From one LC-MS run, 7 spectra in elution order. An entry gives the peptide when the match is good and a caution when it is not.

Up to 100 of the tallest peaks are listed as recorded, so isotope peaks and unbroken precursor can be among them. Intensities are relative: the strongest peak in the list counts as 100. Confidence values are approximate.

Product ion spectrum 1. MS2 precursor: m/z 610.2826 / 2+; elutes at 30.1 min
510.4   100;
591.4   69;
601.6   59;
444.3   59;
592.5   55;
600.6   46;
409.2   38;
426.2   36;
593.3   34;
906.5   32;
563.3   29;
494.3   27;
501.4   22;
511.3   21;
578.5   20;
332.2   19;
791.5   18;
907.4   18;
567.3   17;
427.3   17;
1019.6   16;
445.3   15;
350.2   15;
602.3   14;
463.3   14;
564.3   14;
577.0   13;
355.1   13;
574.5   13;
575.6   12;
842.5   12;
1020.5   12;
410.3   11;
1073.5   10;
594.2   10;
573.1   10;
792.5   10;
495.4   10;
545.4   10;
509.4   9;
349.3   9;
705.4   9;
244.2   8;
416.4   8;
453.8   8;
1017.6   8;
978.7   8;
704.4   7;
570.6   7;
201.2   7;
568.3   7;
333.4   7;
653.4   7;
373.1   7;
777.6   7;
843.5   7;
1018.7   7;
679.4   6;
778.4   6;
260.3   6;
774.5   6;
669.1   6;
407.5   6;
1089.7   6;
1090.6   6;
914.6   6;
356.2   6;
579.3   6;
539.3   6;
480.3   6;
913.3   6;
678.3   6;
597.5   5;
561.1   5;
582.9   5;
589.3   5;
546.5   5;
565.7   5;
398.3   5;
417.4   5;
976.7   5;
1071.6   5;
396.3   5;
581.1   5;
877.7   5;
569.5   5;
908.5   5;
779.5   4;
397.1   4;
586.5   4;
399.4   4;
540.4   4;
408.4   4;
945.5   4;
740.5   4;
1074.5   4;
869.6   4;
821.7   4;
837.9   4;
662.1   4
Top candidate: AEIDSHSFGEK - confident, 99%
Calculated mass: 1218.5517 Da; Matched intensity: 32%
Interpreted peaks: y9++ (510.4), precursor-H2O++ (601.6), b8++ (444.3), y8 (906.5), y7 (791.5), y8 M+1 (907.4), y5 (567.3), y9 (1019.6), y4-NH3 (463.3), y9 M+1 (1020.5), b10 (1073.5), y7 M+1 (792.5), y6 (704.4), b2 (201.2), y5 M+1 (568.3), b6 (653.4), y7-NH3 (774.5), y4 (480.3), b7 (740.5), b10 M+1 (1074.5), b8-H2O (869.6)

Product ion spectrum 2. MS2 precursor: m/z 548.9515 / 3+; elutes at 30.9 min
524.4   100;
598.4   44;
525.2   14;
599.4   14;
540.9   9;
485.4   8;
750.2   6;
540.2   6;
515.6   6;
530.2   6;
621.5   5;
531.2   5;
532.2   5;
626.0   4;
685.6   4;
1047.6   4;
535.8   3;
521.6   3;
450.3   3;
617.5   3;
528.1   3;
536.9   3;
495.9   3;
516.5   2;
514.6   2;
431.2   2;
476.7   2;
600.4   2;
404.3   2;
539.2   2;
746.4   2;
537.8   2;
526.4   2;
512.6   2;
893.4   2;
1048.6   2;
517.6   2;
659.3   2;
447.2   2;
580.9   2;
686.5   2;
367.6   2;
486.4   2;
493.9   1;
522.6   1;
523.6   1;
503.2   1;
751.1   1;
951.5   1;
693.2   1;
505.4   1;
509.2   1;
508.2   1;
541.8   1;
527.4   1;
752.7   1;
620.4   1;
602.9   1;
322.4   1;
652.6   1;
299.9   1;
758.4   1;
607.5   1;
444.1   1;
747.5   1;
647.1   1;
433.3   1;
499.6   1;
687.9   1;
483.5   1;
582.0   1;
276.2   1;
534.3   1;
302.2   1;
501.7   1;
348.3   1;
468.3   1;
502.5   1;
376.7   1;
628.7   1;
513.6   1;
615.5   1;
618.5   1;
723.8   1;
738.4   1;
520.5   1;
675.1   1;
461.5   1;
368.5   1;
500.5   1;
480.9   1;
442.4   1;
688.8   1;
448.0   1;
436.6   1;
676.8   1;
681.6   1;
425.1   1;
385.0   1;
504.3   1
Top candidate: RVASALPGM[Oxidation]ENVQEK - confident, 99%
Calculated mass: 1643.8301 Da; Matched intensity: 56%
Interpreted peaks: y9++ (524.4), b6 (598.4), b6 M+1 (599.4), b5 (485.4), b14++ (750.2), b12++ (621.5), b13++ (685.6), y9 (1047.6), b9++ (450.3), y5 (617.5), y9 M+1 (1048.6), b5 M+1 (486.4), y5 M+1 (618.5)

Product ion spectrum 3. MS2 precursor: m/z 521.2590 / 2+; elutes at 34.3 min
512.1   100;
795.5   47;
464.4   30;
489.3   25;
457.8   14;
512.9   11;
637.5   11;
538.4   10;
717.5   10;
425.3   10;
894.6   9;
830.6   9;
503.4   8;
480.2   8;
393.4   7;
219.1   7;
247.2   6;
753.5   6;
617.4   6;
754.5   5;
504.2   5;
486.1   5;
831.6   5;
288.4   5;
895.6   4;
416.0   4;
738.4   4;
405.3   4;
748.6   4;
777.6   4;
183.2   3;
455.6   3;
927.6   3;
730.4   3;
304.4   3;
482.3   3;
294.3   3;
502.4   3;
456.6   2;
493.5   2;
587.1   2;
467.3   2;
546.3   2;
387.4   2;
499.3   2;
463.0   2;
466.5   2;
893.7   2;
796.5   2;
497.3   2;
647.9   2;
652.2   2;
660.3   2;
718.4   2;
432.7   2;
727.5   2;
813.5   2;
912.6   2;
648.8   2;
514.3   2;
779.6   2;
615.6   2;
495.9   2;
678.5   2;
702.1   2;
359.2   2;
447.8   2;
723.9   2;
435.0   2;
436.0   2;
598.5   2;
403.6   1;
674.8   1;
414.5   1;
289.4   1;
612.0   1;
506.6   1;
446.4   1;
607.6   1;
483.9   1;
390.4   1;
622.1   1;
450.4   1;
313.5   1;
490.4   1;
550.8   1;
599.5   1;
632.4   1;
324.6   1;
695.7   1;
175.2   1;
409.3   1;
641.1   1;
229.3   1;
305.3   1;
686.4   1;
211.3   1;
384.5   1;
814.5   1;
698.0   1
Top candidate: M[Oxidation]VGTVIMM[Oxidation]K - fairly confident, 95%
Calculated mass: 1040.5068 Da; Matched intensity: 46%
Interpreted peaks: precursor-H2O++ (512.1), y7 (795.5), y5 (637.5), y4 (538.4), y3 (425.3), y8 (894.6), a2 (219.1), b2 (247.2), b6 (617.4), y6 (738.4), b4 (405.3), b7 (748.6), y7-H2O (777.6), b7-H2O (730.4), b3 (304.4), y2 (294.3), y7 M+1 (796.5)

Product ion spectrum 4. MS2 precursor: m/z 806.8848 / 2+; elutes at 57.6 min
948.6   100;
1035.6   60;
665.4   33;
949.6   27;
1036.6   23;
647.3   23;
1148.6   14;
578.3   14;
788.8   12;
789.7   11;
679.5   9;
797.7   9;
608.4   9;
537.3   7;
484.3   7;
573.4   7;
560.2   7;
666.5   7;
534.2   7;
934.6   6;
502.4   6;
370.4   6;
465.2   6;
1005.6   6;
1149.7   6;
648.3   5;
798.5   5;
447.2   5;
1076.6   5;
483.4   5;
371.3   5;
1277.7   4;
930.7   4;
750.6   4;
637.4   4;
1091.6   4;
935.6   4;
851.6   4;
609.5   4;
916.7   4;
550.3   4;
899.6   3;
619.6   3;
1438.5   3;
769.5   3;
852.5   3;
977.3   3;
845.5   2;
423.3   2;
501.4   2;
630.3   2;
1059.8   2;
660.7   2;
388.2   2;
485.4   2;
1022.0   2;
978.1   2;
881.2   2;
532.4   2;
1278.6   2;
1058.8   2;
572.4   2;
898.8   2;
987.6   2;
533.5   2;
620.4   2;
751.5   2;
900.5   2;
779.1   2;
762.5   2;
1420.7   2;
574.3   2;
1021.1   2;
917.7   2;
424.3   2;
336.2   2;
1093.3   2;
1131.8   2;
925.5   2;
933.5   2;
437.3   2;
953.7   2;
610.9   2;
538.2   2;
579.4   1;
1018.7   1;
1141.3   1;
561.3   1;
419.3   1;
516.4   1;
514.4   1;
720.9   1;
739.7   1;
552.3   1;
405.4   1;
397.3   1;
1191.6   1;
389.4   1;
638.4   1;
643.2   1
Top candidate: unidentified

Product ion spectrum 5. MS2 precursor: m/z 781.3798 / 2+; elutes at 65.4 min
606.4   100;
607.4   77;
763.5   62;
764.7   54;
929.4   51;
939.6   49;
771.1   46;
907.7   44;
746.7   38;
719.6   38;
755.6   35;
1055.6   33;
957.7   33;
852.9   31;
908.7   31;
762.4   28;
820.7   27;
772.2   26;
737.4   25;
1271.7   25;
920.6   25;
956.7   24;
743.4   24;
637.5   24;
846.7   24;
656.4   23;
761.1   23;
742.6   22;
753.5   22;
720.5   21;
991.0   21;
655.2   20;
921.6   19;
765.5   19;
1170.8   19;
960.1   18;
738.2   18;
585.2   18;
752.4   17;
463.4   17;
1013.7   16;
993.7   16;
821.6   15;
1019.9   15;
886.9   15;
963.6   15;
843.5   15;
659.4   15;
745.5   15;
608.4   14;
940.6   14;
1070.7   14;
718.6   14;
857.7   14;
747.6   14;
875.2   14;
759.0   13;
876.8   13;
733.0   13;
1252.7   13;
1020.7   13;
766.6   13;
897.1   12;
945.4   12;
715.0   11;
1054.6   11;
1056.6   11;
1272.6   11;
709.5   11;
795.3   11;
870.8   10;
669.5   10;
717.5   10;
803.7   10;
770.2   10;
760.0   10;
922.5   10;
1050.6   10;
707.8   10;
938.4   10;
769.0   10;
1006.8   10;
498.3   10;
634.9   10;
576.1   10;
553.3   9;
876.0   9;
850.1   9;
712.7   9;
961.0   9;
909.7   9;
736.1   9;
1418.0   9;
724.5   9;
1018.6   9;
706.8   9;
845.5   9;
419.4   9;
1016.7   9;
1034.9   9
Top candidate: GSFTDFSTLPSGAFK - confident, 99%
Calculated mass: 1560.7460 Da; Matched intensity: 18%
Interpreted peaks: y6 (606.4), y9 (907.7), y7 (719.6), y9 M+1 (908.7), y8 (820.7), b9 (956.7), y7 M+1 (720.5), y8 M+1 (821.6), b8 (843.5), y10 (1054.6), y13++ (709.5), y13 (1418.0)

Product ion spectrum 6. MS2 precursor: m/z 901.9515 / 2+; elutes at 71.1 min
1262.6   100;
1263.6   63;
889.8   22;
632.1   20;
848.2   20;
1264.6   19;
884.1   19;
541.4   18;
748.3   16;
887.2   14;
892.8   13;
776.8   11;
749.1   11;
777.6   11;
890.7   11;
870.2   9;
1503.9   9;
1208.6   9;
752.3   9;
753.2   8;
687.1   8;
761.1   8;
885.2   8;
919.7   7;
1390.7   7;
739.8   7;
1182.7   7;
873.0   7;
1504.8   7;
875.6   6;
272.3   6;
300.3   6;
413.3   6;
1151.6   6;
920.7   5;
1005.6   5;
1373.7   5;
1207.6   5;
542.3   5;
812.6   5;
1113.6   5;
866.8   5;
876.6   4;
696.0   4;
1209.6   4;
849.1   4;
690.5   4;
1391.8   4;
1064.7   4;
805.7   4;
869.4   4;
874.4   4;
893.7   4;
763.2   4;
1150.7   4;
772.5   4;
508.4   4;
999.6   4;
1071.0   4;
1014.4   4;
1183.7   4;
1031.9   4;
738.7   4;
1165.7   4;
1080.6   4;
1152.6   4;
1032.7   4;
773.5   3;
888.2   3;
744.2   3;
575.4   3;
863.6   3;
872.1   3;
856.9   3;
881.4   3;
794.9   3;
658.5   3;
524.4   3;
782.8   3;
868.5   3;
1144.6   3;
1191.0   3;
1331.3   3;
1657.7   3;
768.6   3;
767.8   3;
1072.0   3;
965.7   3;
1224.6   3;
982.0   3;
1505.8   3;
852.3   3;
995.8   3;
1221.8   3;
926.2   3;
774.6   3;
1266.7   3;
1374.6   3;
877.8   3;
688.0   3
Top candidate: WILQPC[Carbamidomethyl]SLDDVDTLK - confident, 99%
Calculated mass: 1801.8920 Da; Matched intensity: 42%
Interpreted peaks: y11 (1262.6), y11 M+1 (1263.6), y11++ (632.1), b4 (541.4), precursor-H2O++ (892.8), y13 (1503.9), y13++ (752.3), y12-H2O++ (687.1), y12 (1390.7), y13 M+1 (1504.8), a2 (272.3), b2 (300.3), b3 (413.3), y9 (1005.6), y12-NH3 (1373.7), b4 M+1 (542.3), b9 (1113.6), y6 (690.5), y12 M+1 (1391.8), y5 (575.4), b4-NH3 (524.4), b7-NH3 (868.5), y12-NH3 M+1 (1374.6)

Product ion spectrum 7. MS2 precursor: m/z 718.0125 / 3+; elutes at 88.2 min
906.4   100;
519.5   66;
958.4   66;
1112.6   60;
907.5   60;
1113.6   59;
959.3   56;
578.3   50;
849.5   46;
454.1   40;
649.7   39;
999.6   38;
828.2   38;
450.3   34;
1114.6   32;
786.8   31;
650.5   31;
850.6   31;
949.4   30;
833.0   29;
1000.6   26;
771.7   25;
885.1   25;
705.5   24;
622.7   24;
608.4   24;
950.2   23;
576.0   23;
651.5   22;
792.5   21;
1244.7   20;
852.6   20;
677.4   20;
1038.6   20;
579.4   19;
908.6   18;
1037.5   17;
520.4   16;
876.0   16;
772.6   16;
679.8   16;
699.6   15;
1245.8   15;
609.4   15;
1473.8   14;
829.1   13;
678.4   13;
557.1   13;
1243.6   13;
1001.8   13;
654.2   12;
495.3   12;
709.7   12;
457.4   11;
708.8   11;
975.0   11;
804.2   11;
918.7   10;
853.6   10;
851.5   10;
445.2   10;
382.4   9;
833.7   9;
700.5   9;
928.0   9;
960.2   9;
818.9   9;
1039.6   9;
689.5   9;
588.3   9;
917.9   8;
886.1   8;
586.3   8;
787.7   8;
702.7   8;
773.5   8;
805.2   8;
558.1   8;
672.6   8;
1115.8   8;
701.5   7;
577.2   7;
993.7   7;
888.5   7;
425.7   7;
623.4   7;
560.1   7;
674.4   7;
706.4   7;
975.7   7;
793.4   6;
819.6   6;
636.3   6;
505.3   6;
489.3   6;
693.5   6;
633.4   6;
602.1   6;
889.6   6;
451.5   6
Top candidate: no confident match

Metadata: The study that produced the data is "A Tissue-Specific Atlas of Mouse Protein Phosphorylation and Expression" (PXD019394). Species sampled: Mus musculus. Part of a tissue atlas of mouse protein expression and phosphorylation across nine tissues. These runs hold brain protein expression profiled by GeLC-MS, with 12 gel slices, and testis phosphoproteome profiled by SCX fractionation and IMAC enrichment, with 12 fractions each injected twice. Sample conditions: run type: fraction series; material: brain; extract: whole proteome, in-gel tryptic digest; fraction: 11. Protease for the digest: trypsin. Mass spectrometer LTQ Orbitrap, fragmentation CID. Low-resolution MS/MS; allow 0.5 m/z on fragment masses.